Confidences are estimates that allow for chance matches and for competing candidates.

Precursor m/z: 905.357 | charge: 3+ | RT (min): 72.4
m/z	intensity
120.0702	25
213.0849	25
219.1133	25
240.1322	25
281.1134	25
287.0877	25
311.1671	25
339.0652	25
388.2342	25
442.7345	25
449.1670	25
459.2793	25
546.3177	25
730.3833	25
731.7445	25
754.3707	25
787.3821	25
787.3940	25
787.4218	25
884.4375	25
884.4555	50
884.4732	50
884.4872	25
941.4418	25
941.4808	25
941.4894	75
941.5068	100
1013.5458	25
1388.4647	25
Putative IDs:
#1 FAIDS(ph)DFS(ph)DDDDGAAAGPGPSSAAAAR	0.60
Measured neutral mass: 2713.049 Da
Peaks accounted for:
mz,ion
219.1133,b2
388.2342,y4
442.7345,y10^2
730.3833,y8
787.3940,y9
884.4555,y10
941.4808,y11

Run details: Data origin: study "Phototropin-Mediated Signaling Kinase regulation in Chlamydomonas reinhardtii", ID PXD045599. Taxonomy: Chlamydomonas reinhardtii. Digestion of the proteins employed trypsin. The instrument used was TripleTOF 5600.